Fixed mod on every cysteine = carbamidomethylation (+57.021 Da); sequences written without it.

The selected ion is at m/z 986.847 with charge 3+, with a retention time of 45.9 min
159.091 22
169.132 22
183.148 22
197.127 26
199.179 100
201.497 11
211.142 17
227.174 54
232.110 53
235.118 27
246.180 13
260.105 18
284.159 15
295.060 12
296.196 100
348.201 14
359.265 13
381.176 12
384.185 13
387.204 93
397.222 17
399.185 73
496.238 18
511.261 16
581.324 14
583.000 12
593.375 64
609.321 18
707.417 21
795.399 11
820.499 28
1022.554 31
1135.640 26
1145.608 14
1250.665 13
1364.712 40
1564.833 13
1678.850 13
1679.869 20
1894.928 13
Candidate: IICVPVSDPIWNSLNDLSDINPHLVK, probability 0.99
PTMs: only the fixed ones | Calculated mass: 2957.5321 Da | Bonds covered: 13 of 25
Interpreted peaks:
199.179	a2
296.196	int VPV
387.204	b3
399.185	int PVSD
593.375	y5
227.174	b2
232.110	int CV-CO
1364.712	y12
1022.554	y9
820.499	y7
235.118	int PH
1135.640	y10
197.127	int VP
169.132	int VP-CO
183.148	int PI-CO
159.091	Imm-W
707.417	y6
609.321	int PVSDPI
260.105	int CV
496.238	int PVSDP
397.222	int PIW
211.142	int PI
511.261	int PIWN
284.159	int PVS
348.201	int PHL
359.265	y3
1250.665	y11
1564.833	y14
1678.850	y15
246.180	y2

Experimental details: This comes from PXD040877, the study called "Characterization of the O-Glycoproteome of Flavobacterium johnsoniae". The sample was sourced from Flavobacterium johnsoniae UW101. Sample details: strain: UW101; material: soluble fraction; extract: SDS-PAGE gel bands, trypsin digest. The proteins had been digested by trypsin. Note that the instrument was Orbitrap Fusion Lumos.